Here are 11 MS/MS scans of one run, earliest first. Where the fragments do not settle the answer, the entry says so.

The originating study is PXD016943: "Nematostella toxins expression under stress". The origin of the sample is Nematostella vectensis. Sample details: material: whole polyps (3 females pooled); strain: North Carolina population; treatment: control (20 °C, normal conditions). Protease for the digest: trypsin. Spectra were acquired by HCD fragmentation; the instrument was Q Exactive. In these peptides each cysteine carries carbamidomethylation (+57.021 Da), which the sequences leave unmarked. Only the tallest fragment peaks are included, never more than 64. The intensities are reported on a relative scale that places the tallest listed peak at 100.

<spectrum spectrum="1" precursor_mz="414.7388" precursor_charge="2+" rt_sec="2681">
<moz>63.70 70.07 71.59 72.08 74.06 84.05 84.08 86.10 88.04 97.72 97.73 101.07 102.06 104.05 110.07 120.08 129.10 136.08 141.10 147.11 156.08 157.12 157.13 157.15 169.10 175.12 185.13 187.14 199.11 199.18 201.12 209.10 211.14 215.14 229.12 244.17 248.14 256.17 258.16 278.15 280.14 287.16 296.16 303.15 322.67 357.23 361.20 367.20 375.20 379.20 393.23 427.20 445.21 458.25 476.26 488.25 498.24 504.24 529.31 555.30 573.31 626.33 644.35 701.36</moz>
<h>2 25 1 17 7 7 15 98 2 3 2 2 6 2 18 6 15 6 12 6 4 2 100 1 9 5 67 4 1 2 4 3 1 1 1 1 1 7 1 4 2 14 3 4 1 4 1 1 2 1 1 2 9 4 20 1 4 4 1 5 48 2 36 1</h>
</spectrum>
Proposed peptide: ALAPPTMK
Probability correct: 99%
Lower-ranked matches: n/a
Molecular formula: C37H65N9O10S
Intensity explained: 79%
Neutral mass: 827.463 Da
Peptide ends: one end was not made by the enzyme
Ion assignments: 147.11 -> y(1) | 278.15 -> y(2) | 379.20 -> y(3) | 476.26 -> y(4) | 573.31 -> y(5) | 287.16 -> y(5)++ | 644.35 -> y(6) | 322.67 -> y(6)++ | 185.13 -> b(2) | 256.17 -> b(3) | 129.10 -> y(1)-H2O | 458.25 -> y(4)-H2O | 555.30 -> y(5)-H2O | 626.33 -> y(6)-H2O | 157.13 -> a(2) | 141.10 -> int(AP-CO) | 169.10 -> int(AP) | 199.11 -> int(PT) | 296.16 -> int(PPT) | 367.20 -> int(APPT) | 427.20 -> int(PPTM) | 70.07 -> Imm-P | 74.06 -> Imm-T | 84.08 -> Imm-K-NH3 | 86.10 -> Imm-L/I | 104.05 -> Imm-M

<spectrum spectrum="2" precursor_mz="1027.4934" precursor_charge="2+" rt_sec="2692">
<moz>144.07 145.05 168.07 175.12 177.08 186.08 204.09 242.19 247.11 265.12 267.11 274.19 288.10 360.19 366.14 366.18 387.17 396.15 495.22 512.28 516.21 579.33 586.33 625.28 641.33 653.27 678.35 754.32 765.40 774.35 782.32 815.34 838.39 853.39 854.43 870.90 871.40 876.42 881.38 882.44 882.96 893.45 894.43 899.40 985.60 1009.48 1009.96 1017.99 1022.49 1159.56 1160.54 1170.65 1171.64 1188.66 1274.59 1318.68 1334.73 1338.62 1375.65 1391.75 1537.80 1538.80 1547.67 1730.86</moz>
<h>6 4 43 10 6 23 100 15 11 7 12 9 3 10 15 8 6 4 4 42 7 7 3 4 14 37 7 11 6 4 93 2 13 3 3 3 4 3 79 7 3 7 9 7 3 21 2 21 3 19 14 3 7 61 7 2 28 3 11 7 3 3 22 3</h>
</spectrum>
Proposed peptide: YTLKGDTDHEQGETGFVR isolated at M+1
Probability correct: 99%
Lower-ranked matches: n/a
Molecular formula: C88H133N25O32
Intensity explained: 30%
Protein match: FERM adjacent domain-containing protein (NEMVEDRAFT_v1g171267, A7SJJ2)
Protein positions: 417-434
Neutral mass: 2052.972 Da (M+1 peak)
Ion assignments: 175.12 -> y(1) | 274.19 -> y(2) | 579.33 -> y(5) | 765.40 -> y(7) | 893.45 -> y(8) | 1022.49 -> y(9) | 1159.56 -> y(10) | 1274.59 -> y(11) | 1375.65 -> y(12) | 1547.67 -> y(14) | 774.35 -> y(14)++ | 838.39 -> y(15)++ | 265.12 -> b(2) | 678.35 -> b(6) | 894.43 -> b(8) | 1160.54 -> b(10) | 247.11 -> b(2)-H2O | 360.19 -> b(3)-H2O | 876.42 -> b(8)-H2O | 881.38 -> b(16)-H2O++ | 1017.99 -> p-H2O++

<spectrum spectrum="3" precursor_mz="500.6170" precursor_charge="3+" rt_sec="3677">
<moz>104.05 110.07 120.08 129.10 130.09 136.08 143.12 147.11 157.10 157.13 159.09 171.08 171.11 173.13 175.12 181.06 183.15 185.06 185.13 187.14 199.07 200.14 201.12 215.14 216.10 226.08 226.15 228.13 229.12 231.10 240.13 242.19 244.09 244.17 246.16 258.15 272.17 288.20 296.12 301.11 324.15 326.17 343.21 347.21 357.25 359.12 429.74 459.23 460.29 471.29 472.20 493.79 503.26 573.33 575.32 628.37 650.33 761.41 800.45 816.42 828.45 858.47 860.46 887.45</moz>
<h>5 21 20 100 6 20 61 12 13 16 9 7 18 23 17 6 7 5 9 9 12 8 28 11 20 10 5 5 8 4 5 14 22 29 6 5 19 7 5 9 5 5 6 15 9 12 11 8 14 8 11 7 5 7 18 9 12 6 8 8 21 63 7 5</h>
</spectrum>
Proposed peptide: NEGVLKPSVDITAR isolated at M+1
Probability correct: 99%
Lower-ranked matches: n/a
Molecular formula: C64H111N19O22
Intensity explained: 25%
Protein match: C2 domain-containing protein (NEMVEDRAFT_v1g98802, A7RZG6)
Protein positions: 1581-1594
Neutral mass: 1498.829 Da (M+1 peak)
Ion assignments: 175.12 -> y(1) | 246.16 -> y(2) | 347.21 -> y(3) | 460.29 -> y(4) | 575.32 -> y(5) | 761.41 -> y(7) | 858.47 -> y(8) | 429.74 -> y(8)++ | 493.79 -> y(9)++ | 628.37 -> y(12)++ | 244.09 -> b(2) | 301.11 -> b(3) | 226.08 -> b(2)-H2O | 216.10 -> a(2)

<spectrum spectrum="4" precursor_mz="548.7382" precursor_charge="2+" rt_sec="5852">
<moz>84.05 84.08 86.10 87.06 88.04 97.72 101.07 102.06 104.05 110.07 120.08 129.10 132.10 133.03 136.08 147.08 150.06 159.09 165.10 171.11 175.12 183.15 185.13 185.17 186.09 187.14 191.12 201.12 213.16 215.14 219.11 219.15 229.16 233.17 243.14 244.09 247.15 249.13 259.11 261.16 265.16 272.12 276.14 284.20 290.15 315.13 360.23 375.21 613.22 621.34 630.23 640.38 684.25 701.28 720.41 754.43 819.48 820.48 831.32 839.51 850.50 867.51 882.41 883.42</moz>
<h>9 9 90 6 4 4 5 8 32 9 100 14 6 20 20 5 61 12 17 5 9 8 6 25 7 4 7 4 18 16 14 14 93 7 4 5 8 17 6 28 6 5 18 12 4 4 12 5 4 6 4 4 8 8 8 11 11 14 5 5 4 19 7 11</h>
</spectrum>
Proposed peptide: ANEEDAAFVM
Probability correct: 99%
Lower-ranked matches: n/a
Molecular formula: C46H69N11O18S
Intensity explained: 30%
Protein match: Protein kinase domain-containing protein (NEMVEDRAFT_v1g205307, A7S1E1)
Protein positions: 118-127
Neutral mass: 1095.462 Da
Peptide ends: one end was not made by the enzyme
Ion assignments: 150.06 -> y(1) | 249.13 -> y(2) | 186.09 -> b(2) | 315.13 -> b(3) | 630.23 -> b(6) | 701.28 -> b(7) | 613.22 -> b(6)-NH3 | 684.25 -> b(7)-NH3 | 831.32 -> b(8)-NH3 | 290.15 -> int(AAF) | 84.05 -> Imm-E-H2O | 87.06 -> Imm-N | 88.04 -> Imm-D | 102.06 -> Imm-E | 104.05 -> Imm-M | 120.08 -> Imm-F

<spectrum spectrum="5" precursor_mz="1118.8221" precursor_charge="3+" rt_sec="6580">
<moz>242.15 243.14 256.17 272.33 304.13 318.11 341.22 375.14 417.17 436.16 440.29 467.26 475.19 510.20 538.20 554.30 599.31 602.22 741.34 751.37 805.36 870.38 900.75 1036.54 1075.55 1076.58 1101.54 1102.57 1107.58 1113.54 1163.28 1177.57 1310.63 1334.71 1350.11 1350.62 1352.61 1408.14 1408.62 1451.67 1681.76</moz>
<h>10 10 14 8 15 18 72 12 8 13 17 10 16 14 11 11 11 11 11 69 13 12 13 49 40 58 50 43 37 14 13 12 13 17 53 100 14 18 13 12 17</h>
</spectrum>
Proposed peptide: GMEGYDPDFDEVSAMEEDQVAPSKGTYLDR isolated at M+3
Probability correct: 60%
Lower-ranked matches: n/a
Neutral mass: 3353.444 Da (M+3 peak)
Ion assignments: 1036.54 -> y(9) | 1107.58 -> y(10) | 554.30 -> y(10)++ | 1334.71 -> y(12) | 1350.11 -> y(24)++ | 318.11 -> b(3) | 375.14 -> b(4) | 538.20 -> b(5) | 475.19 -> int(DPDF) | 1350.62 -> y(24)++ M+1

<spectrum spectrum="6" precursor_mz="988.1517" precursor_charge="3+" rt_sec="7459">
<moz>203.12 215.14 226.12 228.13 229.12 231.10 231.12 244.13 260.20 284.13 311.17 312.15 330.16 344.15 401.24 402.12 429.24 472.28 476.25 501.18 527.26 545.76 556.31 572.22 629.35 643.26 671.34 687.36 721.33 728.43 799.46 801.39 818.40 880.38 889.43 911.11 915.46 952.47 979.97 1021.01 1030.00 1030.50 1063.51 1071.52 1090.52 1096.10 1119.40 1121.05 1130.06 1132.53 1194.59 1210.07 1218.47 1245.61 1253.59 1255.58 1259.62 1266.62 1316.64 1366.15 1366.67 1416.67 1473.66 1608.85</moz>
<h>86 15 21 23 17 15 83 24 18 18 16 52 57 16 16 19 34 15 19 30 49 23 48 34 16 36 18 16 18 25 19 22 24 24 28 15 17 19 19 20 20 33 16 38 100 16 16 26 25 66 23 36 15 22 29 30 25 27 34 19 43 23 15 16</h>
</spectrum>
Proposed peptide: VTEVLCSLTGDLAGKYYPLTGMDEATR isolated at M+2
Probability correct: 90%
Lower-ranked matches: n/a
Molecular formula: C128H206N32O44S2
Intensity explained: 31%
Neutral mass: 2961.433 Da (M+2 peak)
Ion assignments: 476.25 -> y(4) | 880.38 -> y(8) | 1090.52 -> y(10) | 545.76 -> y(10)++ | 1253.59 -> y(11) | 1416.67 -> y(12) | 801.39 -> y(14)++ | 1030.00 -> y(19)++ | 1130.06 -> y(21)++ | 1210.07 -> y(22)++ | 1266.62 -> y(23)++ | 330.16 -> b(3) | 429.24 -> b(4) | 1121.05 -> y(21)-H2O++ | 312.15 -> b(3)-H2O | 401.24 -> a(4) | 1030.50 -> y(19)++ M+1

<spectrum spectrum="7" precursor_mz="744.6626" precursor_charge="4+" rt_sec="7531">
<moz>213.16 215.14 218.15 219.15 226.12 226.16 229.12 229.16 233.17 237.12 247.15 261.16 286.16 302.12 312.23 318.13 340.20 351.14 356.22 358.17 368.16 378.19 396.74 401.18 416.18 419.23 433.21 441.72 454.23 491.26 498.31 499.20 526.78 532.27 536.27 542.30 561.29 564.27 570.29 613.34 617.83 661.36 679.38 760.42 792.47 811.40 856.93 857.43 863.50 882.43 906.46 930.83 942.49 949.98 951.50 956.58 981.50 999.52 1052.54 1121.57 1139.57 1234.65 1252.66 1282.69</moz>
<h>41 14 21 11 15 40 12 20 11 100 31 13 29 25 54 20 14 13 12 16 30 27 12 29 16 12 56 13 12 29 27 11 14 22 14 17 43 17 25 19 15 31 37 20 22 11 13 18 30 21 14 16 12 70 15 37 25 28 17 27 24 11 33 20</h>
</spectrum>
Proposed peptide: AIPKPVEQIVSVEDRYELFVEQSVAK isolated at M+2
Probability correct: 90%
Lower-ranked matches: n/a
Molecular formula: C135H217N33O42
Intensity explained: 16%
Protein match: PH domain-containing protein (NEMVEDRAFT_v1g239456, A7RMV2)
Protein positions: 402-427
Neutral mass: 2974.621 Da (M+2 peak)
Ion assignments: 218.15 -> y(2) | 661.36 -> y(6) | 760.42 -> y(7) | 856.93 -> y(14)++ | 906.46 -> y(15)++ | 949.98 -> y(16)++ | 999.52 -> y(17)++ | 863.50 -> b(8) | 857.43 -> y(14)++ M+1

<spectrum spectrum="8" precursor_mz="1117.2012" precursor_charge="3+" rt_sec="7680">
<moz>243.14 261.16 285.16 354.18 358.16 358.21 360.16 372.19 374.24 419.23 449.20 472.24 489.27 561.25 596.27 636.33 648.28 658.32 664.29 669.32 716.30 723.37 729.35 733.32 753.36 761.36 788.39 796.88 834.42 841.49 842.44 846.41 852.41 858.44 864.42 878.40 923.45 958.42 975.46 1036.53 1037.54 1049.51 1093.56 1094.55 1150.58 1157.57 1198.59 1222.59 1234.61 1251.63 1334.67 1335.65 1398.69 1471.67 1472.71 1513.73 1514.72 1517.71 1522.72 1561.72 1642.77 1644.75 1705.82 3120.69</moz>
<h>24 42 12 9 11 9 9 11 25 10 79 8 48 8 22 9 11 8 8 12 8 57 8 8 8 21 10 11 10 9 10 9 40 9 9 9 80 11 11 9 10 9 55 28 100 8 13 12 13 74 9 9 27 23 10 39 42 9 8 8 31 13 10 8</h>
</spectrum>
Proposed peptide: LNGSYESLKGGQTGEALEDFTGGLAESFDLNK isolated at M+2
Probability correct: 90%
Lower-ranked matches: n/a
Molecular formula: C145H223N37O54
Intensity explained: 68%
Protein match: Uncharacterized protein (NEMVEDRAFT_v1g243450, A7S7W7)
Protein positions: 160-191
Neutral mass: 3348.582 Da (M+2 peak)
Ion assignments: 261.16 -> y(2) | 374.24 -> y(3) | 489.27 -> y(4) | 636.33 -> y(5) | 723.37 -> y(6) | 852.41 -> y(7) | 923.45 -> y(8) | 1036.53 -> y(9) | 1093.56 -> y(10) | 1150.58 -> y(11) | 1251.63 -> y(12) | 1398.69 -> y(13) | 1513.73 -> y(14) | 1642.77 -> y(15) | 285.16 -> b(3) | 372.19 -> b(4) | 664.29 -> b(6) | 864.42 -> b(8) | 1049.51 -> b(10) | 1234.61 -> b(12) | 1335.65 -> b(13) | 761.36 -> b(15)++ | 796.88 -> b(16)++ | 1705.82 -> b(17) | 975.46 -> b(19)++ | 472.24 -> y(4)-NH3 | 354.18 -> b(4)-H2O | 733.32 -> b(7)-H2O | 846.41 -> b(8)-H2O | 243.14 -> int(LE) | 358.16 -> int(LED) | 1037.54 -> y(9) M+1 | 1514.72 -> y(14) M+1

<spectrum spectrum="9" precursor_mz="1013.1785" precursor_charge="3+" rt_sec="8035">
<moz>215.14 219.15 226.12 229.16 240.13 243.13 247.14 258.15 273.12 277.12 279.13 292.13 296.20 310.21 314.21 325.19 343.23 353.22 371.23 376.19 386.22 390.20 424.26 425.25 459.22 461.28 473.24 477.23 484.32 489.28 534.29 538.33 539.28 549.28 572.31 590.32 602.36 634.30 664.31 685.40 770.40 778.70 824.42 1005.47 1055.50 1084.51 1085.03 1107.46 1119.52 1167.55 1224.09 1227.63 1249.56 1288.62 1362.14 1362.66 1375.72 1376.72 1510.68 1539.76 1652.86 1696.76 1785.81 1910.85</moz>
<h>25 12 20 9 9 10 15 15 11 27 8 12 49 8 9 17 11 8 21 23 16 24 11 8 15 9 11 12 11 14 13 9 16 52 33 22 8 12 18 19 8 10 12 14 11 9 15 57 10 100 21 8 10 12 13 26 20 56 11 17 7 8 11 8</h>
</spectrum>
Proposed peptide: LTVFELPQVVDVADQFKPCADDYPNR isolated at M+1
Probability correct: 99%
Lower-ranked matches: n/a
Molecular formula: C136H206N34O43S
Intensity explained: 60%
Protein match: Acetylserotonin O-methyltransferase (NEMVEDRAFT_v1g179511, A7RLU9)
Protein positions: 208-233
Neutral mass: 3036.514 Da (M+1 peak)
Ion assignments: 386.22 -> y(3) | 549.28 -> y(4) | 664.31 -> y(5) | 1107.46 -> y(9) | 1510.68 -> y(12) | 1696.76 -> y(14) | 1910.85 -> y(16) | 1005.47 -> y(17)++ | 1167.55 -> y(20)++ | 1224.09 -> y(21)++ | 1288.62 -> y(22)++ | 1362.14 -> y(23)++ | 215.14 -> b(2) | 314.21 -> b(3) | 461.28 -> b(4) | 590.32 -> b(5) | 296.20 -> b(3)-H2O | 572.31 -> b(5)-H2O | 685.40 -> b(6)-H2O | 219.15 -> int(VF-CO) | 226.12 -> int(PQ) | 243.13 -> int(EL) | 247.14 -> int(VF) | 277.12 -> int(FE) | 325.19 -> int(PQV) | 376.19 -> int(VFE) | 390.20 -> int(FEL) | 424.26 -> int(PQVV) | 477.23 -> int(TVFE) | 489.28 -> int(VFEL)

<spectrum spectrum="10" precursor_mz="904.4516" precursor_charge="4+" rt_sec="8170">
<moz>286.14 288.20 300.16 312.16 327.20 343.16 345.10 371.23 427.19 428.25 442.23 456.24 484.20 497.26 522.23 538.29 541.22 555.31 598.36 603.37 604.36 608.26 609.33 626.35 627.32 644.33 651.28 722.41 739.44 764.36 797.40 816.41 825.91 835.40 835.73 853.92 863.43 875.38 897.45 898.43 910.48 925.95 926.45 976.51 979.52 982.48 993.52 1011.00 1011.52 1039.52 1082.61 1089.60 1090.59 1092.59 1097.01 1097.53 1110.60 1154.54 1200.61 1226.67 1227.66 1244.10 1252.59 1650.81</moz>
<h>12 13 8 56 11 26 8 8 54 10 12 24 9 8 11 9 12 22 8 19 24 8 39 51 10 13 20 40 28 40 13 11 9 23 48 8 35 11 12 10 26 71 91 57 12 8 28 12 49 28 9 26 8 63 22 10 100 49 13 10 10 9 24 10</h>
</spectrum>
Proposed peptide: LGDLGFHGITVPVDDGGIGSGYMEHIIVLEEMSR isolated at M+1
Probability correct: 99%
Lower-ranked matches: n/a
Molecular formula: C159H249N41O51S2
Intensity explained: 75%
Protein match: Isovaleryl-CoA dehydrogenase, mitochondrial (NEMVEDRAFT_v1g194219, A7SWC2)
Protein positions: 83-116
Neutral mass: 3613.777 Da (M+1 peak)
Ion assignments: 522.23 -> y(4) | 651.28 -> y(5) | 764.36 -> y(6) | 863.43 -> y(7) | 976.51 -> y(8) | 1089.60 -> y(9) | 1226.67 -> y(10) | 853.92 -> y(14)++ | 897.45 -> y(15)++ | 925.95 -> y(16)++ | 982.48 -> y(17)++ | 1011.00 -> y(18)++ | 1039.52 -> y(19)++ | 1097.01 -> y(20)++ | 1154.54 -> y(21)++ | 1252.59 -> y(23)++ | 835.40 -> y(23)+++ | 286.14 -> b(3) | 456.24 -> b(5) | 797.40 -> b(8) | 910.48 -> b(9) | 1011.52 -> b(10) | 1110.60 -> b(11) | 1650.81 -> b(17) | 825.91 -> b(17)++ | 816.41 -> y(13)-H2O++ | 1244.10 -> y(23)-NH3++ | 993.52 -> b(10)-H2O | 497.26 -> b(10)-H2O++ | 1092.59 -> b(11)-H2O | 428.25 -> a(5) | 1082.61 -> a(11) | 312.16 -> int(PVD) | 343.16 -> int(GDLG) | 345.10 -> int(DDGG) | 371.23 -> int(GITV) | 427.19 -> int(PVDD) | 484.20 -> int(PVDDG) | 541.22 -> int(PVDDGG) | 835.73 -> y(23)+++ M+1 | 926.45 -> y(16)++ M+1

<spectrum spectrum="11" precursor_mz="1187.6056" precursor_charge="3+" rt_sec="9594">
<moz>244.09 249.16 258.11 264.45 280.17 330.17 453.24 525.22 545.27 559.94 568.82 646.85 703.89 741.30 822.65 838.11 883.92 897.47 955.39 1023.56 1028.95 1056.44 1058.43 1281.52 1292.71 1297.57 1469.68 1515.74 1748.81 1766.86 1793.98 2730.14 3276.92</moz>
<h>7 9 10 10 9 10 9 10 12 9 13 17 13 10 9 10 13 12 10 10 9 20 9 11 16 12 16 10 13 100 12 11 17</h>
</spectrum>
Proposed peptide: IPSLVNNLGDLSSLEQLPSLTAQITDVTDSCMK isolated at M+1
Probability correct: 85%
Lower-ranked matches: IPSLVNNLGDLSSLEQ[Deamidated]LPSLTAQITDVTDSCMK (confidence 5%)
Molecular formula: C151H255N39O55S2
Intensity explained: 58%
Protein match: Uncharacterized protein (NEMVEDRAFT_v1g244297, A7SCG8)
Protein positions: 418-450
Neutral mass: 3559.795 Da (M+1 peak)
Ion assignments for the leading candidate: 525.22 -> y(4) | 741.30 -> y(6) | 955.39 -> y(8) | 1056.44 -> y(9) | 1297.57 -> y(11) | 1469.68 -> y(13) | 1766.86 -> y(16) | 883.92 -> y(16)++ | 1023.56 -> b(10) | 1793.98 -> b(17) | 1748.81 -> y(16)-H2O | 280.17 -> b(3)-H2O | 1292.71 -> b(13)-H2O | 258.11 -> int(EQ) | 330.17 -> int(SLE)